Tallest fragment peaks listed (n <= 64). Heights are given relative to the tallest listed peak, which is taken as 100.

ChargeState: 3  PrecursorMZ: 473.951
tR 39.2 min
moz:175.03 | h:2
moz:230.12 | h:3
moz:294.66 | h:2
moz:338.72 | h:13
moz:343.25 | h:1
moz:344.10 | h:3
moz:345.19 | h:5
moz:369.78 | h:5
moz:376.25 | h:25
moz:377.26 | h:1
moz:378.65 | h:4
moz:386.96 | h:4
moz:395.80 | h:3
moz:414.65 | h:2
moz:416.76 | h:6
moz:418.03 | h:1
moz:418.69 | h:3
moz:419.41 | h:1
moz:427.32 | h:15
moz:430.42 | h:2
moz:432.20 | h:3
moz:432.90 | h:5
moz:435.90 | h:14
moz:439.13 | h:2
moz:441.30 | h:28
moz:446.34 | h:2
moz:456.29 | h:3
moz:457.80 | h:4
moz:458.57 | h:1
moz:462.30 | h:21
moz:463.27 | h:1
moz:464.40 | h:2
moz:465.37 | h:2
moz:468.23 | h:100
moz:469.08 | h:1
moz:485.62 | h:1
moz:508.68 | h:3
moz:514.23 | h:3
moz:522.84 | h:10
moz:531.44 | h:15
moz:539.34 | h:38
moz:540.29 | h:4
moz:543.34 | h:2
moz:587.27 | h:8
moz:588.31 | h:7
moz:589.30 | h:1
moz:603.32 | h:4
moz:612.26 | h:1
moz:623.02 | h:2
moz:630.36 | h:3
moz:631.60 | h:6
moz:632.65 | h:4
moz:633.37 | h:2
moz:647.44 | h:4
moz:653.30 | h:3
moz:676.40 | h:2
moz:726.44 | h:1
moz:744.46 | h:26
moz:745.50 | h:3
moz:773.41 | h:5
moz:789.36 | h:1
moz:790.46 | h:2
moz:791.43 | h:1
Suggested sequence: [+229.1629]-ISLSNHYK[+229.1629]
Probability: 0.99
Modified residues: a TMT 6/10/11-plex tag on the N-terminus and a TMT 6/10/11-plex tag on K8; Formula: C59[13C]8H108N14[15N]2O17; Monoisotopic mass: 1418.8287 Da; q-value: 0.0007; From protein: Oxysterol-binding protein-related protein 11 (OSBPL11, Q9BXB4); Species: Homo sapiens; Precursor neutral mass: 1418.831 Da; Order not shown by the fragments: I1-S4
Peak annotations:
moz:175.03 | h:2 | ion:unassigned
moz:230.12 | h:3 | ion:unassigned
moz:294.66 | h:2 | ion:unassigned
moz:338.72 | h:13 | ion:y3^2+
moz:343.25 | h:1 | ion:unassigned
moz:344.10 | h:3 | ion:unassigned
moz:345.19 | h:5 | ion:unassigned
moz:369.78 | h:5 | ion:unassigned
moz:376.25 | h:25 | ion:y1
moz:377.26 | h:1 | ion:y1 isotope
moz:378.65 | h:4 | ion:unassigned
moz:386.96 | h:4 | ion:unassigned
moz:395.80 | h:3 | ion:y4^2+
moz:414.65 | h:2 | ion:unassigned
moz:416.76 | h:6 | ion:unassigned
moz:418.03 | h:1 | ion:unassigned
moz:418.69 | h:3 | ion:unassigned
moz:419.41 | h:1 | ion:unassigned
moz:427.32 | h:15 | ion:unassigned
moz:430.42 | h:2 | ion:unassigned
moz:432.20 | h:3 | ion:unassigned
moz:432.90 | h:5 | ion:unassigned
moz:435.90 | h:14 | ion:unassigned
moz:439.13 | h:2 | ion:unassigned
moz:441.30 | h:28 | ion:b6^2+
moz:446.34 | h:2 | ion:unassigned
moz:456.29 | h:3 | ion:unassigned
moz:457.80 | h:4 | ion:unassigned
moz:458.57 | h:1 | ion:unassigned
moz:462.30 | h:21 | ion:unassigned
moz:463.27 | h:1 | ion:unassigned
moz:464.40 | h:2 | ion:unassigned
moz:465.37 | h:2 | ion:unassigned
moz:468.23 | h:100 | ion:p-H2O^3+
moz:469.08 | h:1 | ion:unassigned
moz:485.62 | h:1 | ion:unassigned
moz:508.68 | h:3 | ion:unassigned
moz:514.23 | h:3 | ion:unassigned
moz:522.84 | h:10 | ion:b7^2+
moz:531.44 | h:15 | ion:unassigned
moz:539.34 | h:38 | ion:y2
moz:540.29 | h:4 | ion:y2 isotope
moz:543.34 | h:2 | ion:unassigned
moz:587.27 | h:8 | ion:unassigned
moz:588.31 | h:7 | ion:unassigned
moz:589.30 | h:1 | ion:unassigned
moz:603.32 | h:4 | ion:unassigned
moz:612.26 | h:1 | ion:unassigned
moz:623.02 | h:2 | ion:unassigned
moz:630.36 | h:3 | ion:b4
moz:631.60 | h:6 | ion:unassigned
moz:632.65 | h:4 | ion:unassigned
moz:633.37 | h:2 | ion:unassigned
moz:647.44 | h:4 | ion:unassigned
moz:653.30 | h:3 | ion:unassigned
moz:676.40 | h:2 | ion:unassigned
moz:726.44 | h:1 | ion:unassigned
moz:744.46 | h:26 | ion:b5
moz:745.50 | h:3 | ion:b5 isotope
moz:773.41 | h:5 | ion:unassigned
moz:789.36 | h:1 | ion:unassigned
moz:790.46 | h:2 | ion:unassigned
moz:791.43 | h:1 | ion:unassigned

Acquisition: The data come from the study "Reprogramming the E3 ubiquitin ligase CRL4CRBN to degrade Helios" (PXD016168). The biological source of the sample is Homo sapiens. Proteins were digested with trypsin. Instrument: Orbitrap Fusion Lumos (fragmentation by CID). Low-resolution MS/MS; allow 0.5 m/z on fragment masses.